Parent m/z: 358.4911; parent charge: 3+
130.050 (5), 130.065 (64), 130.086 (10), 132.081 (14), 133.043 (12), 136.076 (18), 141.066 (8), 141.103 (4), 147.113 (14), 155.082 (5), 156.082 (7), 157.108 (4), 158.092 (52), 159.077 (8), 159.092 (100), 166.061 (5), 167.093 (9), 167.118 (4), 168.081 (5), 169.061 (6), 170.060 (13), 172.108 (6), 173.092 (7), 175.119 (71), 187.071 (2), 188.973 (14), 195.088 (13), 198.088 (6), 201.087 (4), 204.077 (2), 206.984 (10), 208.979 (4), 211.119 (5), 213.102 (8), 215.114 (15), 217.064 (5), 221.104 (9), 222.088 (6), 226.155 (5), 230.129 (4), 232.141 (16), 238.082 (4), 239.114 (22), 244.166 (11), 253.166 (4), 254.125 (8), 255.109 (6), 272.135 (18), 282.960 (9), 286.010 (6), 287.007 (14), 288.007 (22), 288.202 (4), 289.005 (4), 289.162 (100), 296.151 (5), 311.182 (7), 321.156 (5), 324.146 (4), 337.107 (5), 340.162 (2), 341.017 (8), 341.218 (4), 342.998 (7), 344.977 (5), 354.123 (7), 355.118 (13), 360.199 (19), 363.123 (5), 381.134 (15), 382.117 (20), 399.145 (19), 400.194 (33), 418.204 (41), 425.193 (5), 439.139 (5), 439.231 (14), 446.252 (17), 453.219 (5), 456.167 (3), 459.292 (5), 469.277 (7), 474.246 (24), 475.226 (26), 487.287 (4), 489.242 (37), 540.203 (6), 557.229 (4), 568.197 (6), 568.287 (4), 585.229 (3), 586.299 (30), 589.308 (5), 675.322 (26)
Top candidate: C(cam)THWAEGGR, probability 99%
Mods: carbamidomethylation on C1 | Theoretical neutral mass: 1072.4509 Da | Mass error: +0.6 ppm | Share of listed intensity explained: 51% | Bonds covered: 6 of 8 | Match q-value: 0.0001 | Protein match: C-1-tetrahydrofolate synthase, cytoplasmic (MTHFD1, A0A9L0SVF2) | Residues: 785-793 | Species: Equus caballus | Order not shown by the fragments: C1-H3
Assigned peaks: 133.043 [a1], 157.108 [y1-H2O], 158.092 [y1-NH3], 159.077 [int. EG-CO], 159.092 [imm W], 169.061 [int. EG-H2O], 173.092 [int. AE-CO], 175.119 [y1], 187.071 [int. EG], 201.087 [int. AE], 211.119 [int. TH-CO], 215.114 [y2-NH3], 221.104 [int. TH-H2O], 232.141 [y2], 239.114 [int. TH], 272.135 [y3-NH3], 289.162 [y3], 296.151 [int. HW-CO], 324.146 [int. HW], 381.134 [b3-H2O], 399.145 [b3], 400.194 [y4-H2O], 418.204 [y4], 425.193 [int. THW], 489.242 [y5], 557.229 [a4], 585.229 [b4], 675.322 [y6]

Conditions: Species of origin: Equus caballus. Sample details: material: synovial fluid; health: healthy; collection: post mortem, abattoir; extract: ProteoMiner low-abundance protein enrichment, on-bead tryptic digest. The peptides result from digestion with trypsin. The instrument in this experiment was Q Exactive.